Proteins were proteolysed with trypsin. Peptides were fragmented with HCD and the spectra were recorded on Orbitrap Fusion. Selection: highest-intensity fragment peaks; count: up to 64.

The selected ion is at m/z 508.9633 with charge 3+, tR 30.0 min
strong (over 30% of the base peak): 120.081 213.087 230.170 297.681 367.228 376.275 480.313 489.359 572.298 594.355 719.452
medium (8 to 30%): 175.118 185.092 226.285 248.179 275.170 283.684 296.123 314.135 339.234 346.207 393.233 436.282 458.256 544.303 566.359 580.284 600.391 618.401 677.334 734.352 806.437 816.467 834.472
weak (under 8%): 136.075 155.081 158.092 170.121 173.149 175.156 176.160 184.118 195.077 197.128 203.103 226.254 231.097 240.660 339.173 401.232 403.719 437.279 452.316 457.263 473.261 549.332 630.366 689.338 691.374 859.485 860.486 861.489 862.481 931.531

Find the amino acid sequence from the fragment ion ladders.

Precursor: m/z 508.9633; charge: 3+; neutral mass: 1523.868 Da.

For the y series, read from the C-terminus and start from water plus a proton (19.018):
y1 376.275: +357.257 = K(+229.16)
y2 489.359: +113.084 = L/I
y3 618.401: +129.042 = E
y4 719.452: +101.051 = T
y5 834.472: +115.020 = D
y6 931.531: +97.059 = P
From the final y ion to the whole peptide (MH+): 593.34 = a gap, not read here

Take a proton (1.007) as the start and read the b series from the N-terminus:
b1 367.228: +366.221 = H with the terminal +229.16
b2 480.313: +113.085 = L/I
b3 594.355: +114.042 = N
b5 806.437: +212.082 = a mass that would fit D + P

(tmt)-HLNPDTELK(tmt) is the matched peptide, and its calculated mass is 1523.871 Da. The masses do not tell L from I, so that choice is not read from the ladders.

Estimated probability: 99%
Identified fragments: 376.28 is y1; 489.36 is y2; 618.40 is y3; 719.45 is y4; 834.47 is y5; 931.53 is y6; 367.23 is b1; 184.12 is b1^2; 480.31 is b2; 240.66 is b2^2; 594.36 is b3; 297.68 is b3^2; 346.21 is b4^2; 806.44 is b5; 403.72 is b5^2; 600.39 is y3-H2O; 816.47 is y5-H2O; 457.26 is y6-H2O^2; 339.23 is a1; 452.32 is a2; 566.36 is a3; 185.09 is internal PD-CO; 203.10 is internal TE-CO; 213.09 is internal PD; 231.10 is internal TE; 296.12 is internal PDT-H2O; 314.14 is internal PDT; 230.17 is tag ion